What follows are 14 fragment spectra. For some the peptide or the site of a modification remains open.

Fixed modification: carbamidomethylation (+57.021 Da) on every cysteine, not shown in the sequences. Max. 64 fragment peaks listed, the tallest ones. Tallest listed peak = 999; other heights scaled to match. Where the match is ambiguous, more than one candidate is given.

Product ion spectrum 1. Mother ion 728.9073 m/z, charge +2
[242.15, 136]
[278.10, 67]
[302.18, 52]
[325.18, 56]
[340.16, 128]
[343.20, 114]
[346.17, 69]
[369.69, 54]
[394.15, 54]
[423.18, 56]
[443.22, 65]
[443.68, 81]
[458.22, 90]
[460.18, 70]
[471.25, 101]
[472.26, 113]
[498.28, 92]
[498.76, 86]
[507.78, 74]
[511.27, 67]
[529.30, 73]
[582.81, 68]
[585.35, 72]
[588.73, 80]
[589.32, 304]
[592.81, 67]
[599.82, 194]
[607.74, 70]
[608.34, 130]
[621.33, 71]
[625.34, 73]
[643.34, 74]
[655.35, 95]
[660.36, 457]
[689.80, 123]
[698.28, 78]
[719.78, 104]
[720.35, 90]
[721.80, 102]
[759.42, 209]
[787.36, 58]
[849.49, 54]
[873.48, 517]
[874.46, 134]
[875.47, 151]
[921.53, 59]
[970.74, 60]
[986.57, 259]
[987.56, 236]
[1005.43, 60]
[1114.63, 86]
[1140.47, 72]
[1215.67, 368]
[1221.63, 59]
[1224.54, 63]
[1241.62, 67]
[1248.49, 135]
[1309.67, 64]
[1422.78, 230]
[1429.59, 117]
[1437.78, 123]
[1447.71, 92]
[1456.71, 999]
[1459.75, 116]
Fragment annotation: 589.32 (y5); 660.36 (y6 +A); 759.42 (y7 +V); 873.48 (y8 +N); 986.57 (y9 +I); 1114.63 (y10 +Q); 1215.67 (y11 +T); 608.34 (y11++); 242.15 (b2 +LQ); 343.20 (b3 +T); 471.25 (b4 +Q); 643.34 (y6-NH3); 599.82 (y11-NH3++)
Best match: LQTQINVAQSQVK [99%]
Cleavages seen: 7 of 12
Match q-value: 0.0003

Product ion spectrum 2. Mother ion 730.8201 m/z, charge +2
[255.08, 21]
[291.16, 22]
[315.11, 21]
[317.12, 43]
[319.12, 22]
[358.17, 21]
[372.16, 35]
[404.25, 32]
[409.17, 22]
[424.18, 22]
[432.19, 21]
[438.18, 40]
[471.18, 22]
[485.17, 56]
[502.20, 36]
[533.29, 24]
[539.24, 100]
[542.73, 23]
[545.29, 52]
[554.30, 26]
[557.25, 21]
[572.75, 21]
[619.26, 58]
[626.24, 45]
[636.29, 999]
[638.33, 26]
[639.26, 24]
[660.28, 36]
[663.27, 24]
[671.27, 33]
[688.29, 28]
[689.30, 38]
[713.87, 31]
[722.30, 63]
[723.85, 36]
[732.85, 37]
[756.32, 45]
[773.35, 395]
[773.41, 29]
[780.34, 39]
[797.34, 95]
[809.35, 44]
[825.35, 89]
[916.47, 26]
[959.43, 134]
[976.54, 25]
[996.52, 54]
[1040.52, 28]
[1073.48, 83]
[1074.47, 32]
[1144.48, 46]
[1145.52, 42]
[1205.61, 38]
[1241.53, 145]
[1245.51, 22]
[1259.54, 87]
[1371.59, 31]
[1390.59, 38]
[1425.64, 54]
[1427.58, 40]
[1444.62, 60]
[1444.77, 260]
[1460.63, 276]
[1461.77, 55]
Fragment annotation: 539.24 (y4); 636.29 (y5 +P); 773.35 (y6 +H); 959.43 (y7 +W); 1073.48 (y8 +N); 572.75 (y9++ +A); 317.12 (b3 +AMN); 502.20 (b5 +AN); 688.29 (b6 +W); 825.35 (b7 +H); 619.26 (y5-NH3); 756.32 (y6-NH3); 1241.53 (y10-NH3); 485.17 (b5-NH3); 671.27 (b6-NH3); 722.30 (precursor-NH3++); 1460.63 (precursor); 315.11 (int PGC); 372.16 (int ANW); 438.18 (int NWH)
Best match: AMNANWHPGCFR [99%]
Cleavages seen: 6 of 11
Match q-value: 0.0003

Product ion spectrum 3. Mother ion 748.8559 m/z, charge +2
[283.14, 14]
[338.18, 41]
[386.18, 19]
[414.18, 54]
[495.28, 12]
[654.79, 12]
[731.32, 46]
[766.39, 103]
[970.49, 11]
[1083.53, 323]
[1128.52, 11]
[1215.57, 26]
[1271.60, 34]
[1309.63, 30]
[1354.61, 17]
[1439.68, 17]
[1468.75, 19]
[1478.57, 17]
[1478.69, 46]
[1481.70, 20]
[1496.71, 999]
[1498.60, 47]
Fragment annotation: 1083.53 (y10); 1271.60 (y12 +GM); 1439.68 (y14 +PA); 283.14 (b4); 414.18 (b5 +M); 1128.52 (b12); 386.18 (a5); 1496.71 (precursor)
Best match: GPAGMPGFPGMKGHR [90%]
Cleavages seen: 5 of 14
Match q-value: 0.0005

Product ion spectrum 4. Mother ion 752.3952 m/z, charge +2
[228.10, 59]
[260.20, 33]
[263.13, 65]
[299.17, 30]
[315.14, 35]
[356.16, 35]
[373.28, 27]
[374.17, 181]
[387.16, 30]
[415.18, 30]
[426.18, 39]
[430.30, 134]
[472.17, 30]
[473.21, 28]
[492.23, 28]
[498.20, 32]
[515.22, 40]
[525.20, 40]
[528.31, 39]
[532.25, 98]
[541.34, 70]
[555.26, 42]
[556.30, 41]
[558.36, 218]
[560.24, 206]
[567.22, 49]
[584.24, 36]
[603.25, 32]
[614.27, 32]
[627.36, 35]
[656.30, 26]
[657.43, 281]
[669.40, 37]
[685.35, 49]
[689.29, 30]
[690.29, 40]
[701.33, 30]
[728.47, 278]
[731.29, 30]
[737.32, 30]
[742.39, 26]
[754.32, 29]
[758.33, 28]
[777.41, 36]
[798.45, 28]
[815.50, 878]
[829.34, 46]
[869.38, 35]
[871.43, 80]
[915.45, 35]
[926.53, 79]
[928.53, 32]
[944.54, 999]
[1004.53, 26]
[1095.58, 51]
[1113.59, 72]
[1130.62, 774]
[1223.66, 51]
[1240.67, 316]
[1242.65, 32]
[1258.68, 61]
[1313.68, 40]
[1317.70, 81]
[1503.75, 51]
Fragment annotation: 260.20 (y2 +LK); 373.28 (y3 +L); 430.30 (y4 +G); 558.36 (y5 +Q); 657.43 (y6 +V); 728.47 (y7 +A); 815.50 (y8 +S); 944.54 (y9 +E); 1130.62 (y10 +W); 1258.68 (y11 +Q); 374.17 (b4); 560.24 (b5 +W); 689.29 (b6 +E); 541.34 (y5-NH3); 926.53 (y9-H2O); 1113.59 (y10-NH3); 1240.67 (y11-H2O); 228.10 (b3-H2O); 356.16 (b4-H2O); 829.34 (b8-H2O); 532.25 (a5); 315.14 (int QW); 473.21 (int SAQW)
Best match: SSAQWESAVQGLLK [99%]
Cleavages seen: 10 of 13
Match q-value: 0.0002

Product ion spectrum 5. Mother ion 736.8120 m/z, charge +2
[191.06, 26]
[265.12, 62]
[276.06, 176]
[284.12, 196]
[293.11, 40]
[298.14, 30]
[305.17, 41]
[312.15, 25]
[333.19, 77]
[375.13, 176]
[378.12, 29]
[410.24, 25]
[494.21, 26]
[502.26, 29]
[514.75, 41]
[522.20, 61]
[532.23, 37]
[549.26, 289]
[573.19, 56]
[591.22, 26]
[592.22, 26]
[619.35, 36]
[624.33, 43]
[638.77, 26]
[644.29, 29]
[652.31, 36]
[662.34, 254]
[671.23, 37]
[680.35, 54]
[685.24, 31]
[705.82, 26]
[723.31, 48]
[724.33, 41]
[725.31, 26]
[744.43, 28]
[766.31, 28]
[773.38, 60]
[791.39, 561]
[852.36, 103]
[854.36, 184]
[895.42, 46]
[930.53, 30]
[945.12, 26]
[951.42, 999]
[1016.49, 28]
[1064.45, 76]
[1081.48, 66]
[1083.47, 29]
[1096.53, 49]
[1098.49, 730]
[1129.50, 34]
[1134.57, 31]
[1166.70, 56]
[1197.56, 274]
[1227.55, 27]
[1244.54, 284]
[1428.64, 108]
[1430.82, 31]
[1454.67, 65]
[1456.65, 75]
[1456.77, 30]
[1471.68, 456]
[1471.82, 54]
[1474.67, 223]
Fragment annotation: 333.19 (y3 +SAR); 549.26 (y5 +TD); 662.34 (y6 +L); 791.39 (y7 +E); 951.42 (y8 +C); 1098.49 (y9 +F); 1197.56 (y10 +V); 276.06 (b2 +DC); 375.13 (b3 +V); 522.20 (b4 +F); 532.23 (y5-NH3); 773.38 (y7-H2O); 1081.48 (y9-NH3); 494.21 (a4)
Best match: DCVFCELTDSAR [99%]
Cleavages seen: 7 of 11
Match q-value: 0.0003

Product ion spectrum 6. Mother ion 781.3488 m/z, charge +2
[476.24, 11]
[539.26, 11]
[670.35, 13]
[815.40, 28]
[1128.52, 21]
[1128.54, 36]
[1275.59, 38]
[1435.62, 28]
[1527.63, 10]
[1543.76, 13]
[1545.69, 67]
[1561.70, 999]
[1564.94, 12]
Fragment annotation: 670.35 (y6); 1275.59 (y10); 1561.70 (precursor)
Best match: TGQCECRPNVQGR [60%]

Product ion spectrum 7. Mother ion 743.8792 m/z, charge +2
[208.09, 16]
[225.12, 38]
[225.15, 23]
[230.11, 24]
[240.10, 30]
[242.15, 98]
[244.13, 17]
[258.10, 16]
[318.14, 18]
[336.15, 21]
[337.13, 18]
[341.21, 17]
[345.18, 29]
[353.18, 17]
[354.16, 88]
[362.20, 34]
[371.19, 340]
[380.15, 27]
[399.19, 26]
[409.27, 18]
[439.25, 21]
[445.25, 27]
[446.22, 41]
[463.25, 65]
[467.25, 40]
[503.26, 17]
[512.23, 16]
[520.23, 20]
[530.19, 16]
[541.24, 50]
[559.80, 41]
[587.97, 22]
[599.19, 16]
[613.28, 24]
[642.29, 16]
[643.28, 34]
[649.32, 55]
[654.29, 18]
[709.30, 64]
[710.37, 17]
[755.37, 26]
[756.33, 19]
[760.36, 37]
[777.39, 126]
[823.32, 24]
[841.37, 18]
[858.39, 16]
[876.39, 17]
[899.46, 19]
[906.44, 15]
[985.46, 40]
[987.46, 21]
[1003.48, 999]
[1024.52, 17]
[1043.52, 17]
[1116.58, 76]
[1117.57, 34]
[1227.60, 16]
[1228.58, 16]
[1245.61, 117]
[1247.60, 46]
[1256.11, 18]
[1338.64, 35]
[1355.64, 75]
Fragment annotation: 362.20 (y3 +NTK); 463.25 (y4 +T); 649.32 (y5 +W); 777.39 (y6 +Q); 906.44 (y7 +E); 1003.48 (y8 +P); 1116.58 (y9 +L); 1245.61 (y10 +E); 242.15 (b2 +LQ); 371.19 (b3 +E); 710.37 (b6 +LPE); 1024.52 (b8 +QW); 345.18 (y3-NH3); 445.25 (y4-H2O); 446.22 (y4-NH3); 760.36 (y6-NH3); 985.46 (y8-H2O); 1227.60 (y10-H2O); 1228.58 (y10-NH3); 1355.64 (y11-H2O); 225.12 (b2-NH3); 353.18 (b3-H2O); 467.25 (b4-NH3); 541.24 (int PEQW); 756.33 (int PEQWTN)
Best match: LQELPEQWTNTK [99%]
Cleavages seen: 8 of 11
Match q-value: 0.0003

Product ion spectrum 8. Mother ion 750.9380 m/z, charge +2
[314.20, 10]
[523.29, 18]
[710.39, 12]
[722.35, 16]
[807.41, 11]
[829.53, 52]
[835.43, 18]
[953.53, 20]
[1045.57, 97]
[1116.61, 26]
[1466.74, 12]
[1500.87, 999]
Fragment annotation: 829.53 (y7); 953.53 (b8); 1500.87 (precursor)
Best match: LRECLPLAIFLR [60%]

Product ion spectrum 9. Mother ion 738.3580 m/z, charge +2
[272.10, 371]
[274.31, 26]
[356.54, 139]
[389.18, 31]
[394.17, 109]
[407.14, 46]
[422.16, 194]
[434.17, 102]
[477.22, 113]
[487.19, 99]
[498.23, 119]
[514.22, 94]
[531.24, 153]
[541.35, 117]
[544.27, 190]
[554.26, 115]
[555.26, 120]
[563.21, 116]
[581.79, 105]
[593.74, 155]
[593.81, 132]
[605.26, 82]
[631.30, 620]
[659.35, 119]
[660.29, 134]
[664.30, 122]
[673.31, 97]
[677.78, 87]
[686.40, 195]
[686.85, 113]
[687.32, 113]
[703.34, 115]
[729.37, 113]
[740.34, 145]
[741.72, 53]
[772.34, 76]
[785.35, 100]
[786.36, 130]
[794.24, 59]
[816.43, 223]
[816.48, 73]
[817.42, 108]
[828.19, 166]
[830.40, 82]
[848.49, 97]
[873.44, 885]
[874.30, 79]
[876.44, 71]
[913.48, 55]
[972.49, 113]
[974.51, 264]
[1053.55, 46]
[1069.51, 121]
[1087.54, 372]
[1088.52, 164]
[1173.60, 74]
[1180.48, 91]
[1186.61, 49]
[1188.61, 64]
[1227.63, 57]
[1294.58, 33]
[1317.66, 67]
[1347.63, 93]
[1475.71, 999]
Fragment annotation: 631.30 (y5); 816.43 (y7 +GK); 873.44 (y8 +G); 1087.54 (y10 +DV); 544.27 (y10++); 1186.61 (y11 +V); 593.81 (y11++); 1317.66 (y12 +M); 389.18 (b4); 1069.51 (y10-H2O); 272.10 (b3-H2O); 1475.71 (precursor)
Best match: ASMVDVGGKPETER [90%]
Cleavages seen: 6 of 13
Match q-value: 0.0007

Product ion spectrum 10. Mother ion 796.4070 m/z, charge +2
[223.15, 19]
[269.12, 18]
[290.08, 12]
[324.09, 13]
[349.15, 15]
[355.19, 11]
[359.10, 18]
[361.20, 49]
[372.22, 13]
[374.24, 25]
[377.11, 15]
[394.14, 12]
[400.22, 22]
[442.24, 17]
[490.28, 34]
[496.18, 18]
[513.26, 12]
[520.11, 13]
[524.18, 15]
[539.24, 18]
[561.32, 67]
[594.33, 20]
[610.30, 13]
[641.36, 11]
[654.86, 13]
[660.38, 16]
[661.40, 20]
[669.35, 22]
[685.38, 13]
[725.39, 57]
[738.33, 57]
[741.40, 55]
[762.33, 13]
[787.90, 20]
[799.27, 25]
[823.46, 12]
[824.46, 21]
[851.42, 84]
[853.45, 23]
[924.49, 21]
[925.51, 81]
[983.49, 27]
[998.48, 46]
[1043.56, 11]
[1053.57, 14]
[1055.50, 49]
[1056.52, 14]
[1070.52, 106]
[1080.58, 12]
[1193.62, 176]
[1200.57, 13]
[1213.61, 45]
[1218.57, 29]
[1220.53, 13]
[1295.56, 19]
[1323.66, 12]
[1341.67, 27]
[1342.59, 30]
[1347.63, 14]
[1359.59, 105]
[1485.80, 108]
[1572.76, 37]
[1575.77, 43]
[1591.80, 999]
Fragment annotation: 374.24 (y3 +QVK); 594.33 (y5 +GY); 741.40 (y6 +F); 925.51 (y8 +AL); 1053.57 (y9 +Q); 1213.61 (y10 +C); 1341.67 (y11 +Q); 539.24 (b4); 738.33 (b6 +QA); 851.42 (b7 +L); 998.48 (b8 +F); 1055.50 (b9 +G); 1218.57 (b10 +Y); 361.20 (b3-H2O); 1200.57 (b10-H2O); 223.15 (a2); 787.90 (precursor-NH3++); 1591.80 (precursor); 349.15 (int GYQ)
Best match: HLQCQALFGYQVK [99%]
Cleavages seen: 9 of 12
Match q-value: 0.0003

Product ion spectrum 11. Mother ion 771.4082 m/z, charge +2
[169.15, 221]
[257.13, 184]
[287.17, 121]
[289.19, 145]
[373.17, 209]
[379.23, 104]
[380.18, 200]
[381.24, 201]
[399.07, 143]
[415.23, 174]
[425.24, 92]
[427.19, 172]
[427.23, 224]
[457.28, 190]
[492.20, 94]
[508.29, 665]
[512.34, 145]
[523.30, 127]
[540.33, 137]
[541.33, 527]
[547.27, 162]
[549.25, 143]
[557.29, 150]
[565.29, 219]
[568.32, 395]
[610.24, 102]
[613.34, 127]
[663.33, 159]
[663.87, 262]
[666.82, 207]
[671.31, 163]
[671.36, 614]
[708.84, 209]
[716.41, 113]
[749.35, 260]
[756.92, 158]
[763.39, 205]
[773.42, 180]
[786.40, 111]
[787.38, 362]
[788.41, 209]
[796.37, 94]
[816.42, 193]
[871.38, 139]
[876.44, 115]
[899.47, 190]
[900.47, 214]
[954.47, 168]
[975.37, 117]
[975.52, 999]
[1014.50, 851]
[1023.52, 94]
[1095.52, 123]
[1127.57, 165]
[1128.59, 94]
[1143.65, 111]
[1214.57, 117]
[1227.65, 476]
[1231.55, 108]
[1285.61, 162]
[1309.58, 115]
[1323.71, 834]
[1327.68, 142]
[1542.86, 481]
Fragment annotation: 508.29 (y4); 671.36 (y5 +Y); 786.40 (y6 +D); 899.47 (y7 +I); 1014.50 (y8 +D); 1127.57 (y9 +L); 1323.71 (y11 +PV); 415.23 (b4); 425.24 (int PVLD); 457.28 (int FPVL); 900.47 (y7 isotope)
Best match: AFPVLDIDYPHVR [99%]
Cleavages seen: 7 of 12
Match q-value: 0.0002

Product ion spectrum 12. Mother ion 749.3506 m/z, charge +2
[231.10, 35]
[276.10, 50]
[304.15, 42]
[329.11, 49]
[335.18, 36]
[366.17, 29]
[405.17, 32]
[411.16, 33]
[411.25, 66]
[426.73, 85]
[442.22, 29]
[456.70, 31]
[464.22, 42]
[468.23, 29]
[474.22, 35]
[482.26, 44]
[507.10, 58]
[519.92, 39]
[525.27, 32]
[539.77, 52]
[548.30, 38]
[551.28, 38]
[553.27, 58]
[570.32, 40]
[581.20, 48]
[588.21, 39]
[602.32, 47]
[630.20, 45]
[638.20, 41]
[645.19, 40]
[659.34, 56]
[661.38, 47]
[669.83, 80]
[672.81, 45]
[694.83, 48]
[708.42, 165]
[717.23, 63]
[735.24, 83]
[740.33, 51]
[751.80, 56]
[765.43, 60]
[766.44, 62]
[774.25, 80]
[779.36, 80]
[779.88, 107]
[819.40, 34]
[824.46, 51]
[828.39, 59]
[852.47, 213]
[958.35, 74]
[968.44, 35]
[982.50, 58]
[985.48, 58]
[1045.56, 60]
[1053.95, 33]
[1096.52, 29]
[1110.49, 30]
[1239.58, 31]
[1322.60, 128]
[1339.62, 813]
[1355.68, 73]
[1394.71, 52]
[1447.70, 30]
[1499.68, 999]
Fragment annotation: 548.30 (y5); 661.38 (y6 +I); 824.46 (y7 +Y); 1339.62 (y11); 1322.60 (y11-NH3); 740.33 (precursor-H2O++)
Best match: SAPEECYISVNTK [90%]
Cleavages seen: 4 of 12
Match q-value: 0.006

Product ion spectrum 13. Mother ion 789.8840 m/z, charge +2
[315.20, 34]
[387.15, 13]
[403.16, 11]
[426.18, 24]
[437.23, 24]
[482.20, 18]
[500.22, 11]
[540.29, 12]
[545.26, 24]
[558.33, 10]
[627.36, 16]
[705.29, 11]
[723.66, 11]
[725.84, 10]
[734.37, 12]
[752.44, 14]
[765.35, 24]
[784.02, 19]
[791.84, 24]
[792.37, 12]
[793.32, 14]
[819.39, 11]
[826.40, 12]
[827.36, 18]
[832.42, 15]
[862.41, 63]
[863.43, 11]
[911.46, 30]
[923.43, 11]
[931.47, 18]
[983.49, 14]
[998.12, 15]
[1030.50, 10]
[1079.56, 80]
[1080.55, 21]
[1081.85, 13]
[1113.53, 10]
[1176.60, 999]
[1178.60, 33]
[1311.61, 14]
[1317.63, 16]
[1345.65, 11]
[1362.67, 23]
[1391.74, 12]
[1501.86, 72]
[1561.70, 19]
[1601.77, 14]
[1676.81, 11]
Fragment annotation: 315.20 (y3 +PAK); 911.46 (y8); 1079.56 (y10 +PA); 540.29 (y10++); 1176.60 (y11 +P); 1362.67 (y12 +W); 403.16 (b3 +DTW); 500.22 (b4 +P); 1345.65 (y12-NH3); 482.20 (b4-H2O); 426.18 (int PPAC); 437.23 (int PPLE)
Best match: DTWPPACPPLEPAK [90%]
Cleavages seen: 5 of 13
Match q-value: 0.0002

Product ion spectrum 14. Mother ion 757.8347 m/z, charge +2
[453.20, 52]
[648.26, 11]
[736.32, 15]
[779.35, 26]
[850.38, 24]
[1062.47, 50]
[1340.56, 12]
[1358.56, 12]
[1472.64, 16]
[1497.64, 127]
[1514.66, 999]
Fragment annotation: 453.20 (y3 +YDR); 736.32 (y6 +APD); 1358.56 (y11); 779.35 (b6); 850.38 (b7 +A); 1062.47 (b9 +PD); 1340.56 (b11 +YD); 648.26 (y5-NH3); 1514.66 (precursor)
Best match: RYICGEAPDYDR [90%]
Cleavages seen: 5 of 11
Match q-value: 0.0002

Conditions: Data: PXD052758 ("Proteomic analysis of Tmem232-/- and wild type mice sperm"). Taxon: Mus musculus. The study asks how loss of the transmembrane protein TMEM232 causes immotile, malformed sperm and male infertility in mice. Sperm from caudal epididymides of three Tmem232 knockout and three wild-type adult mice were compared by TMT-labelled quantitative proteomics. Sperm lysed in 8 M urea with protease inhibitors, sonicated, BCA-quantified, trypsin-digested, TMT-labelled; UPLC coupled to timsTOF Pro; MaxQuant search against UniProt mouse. The sample was digested using trypsin. Measurements were performed with timsTOF Pro as the instrument. Fragment m/z values are singly charged equivalents where a charge could be assigned, and as recorded otherwise.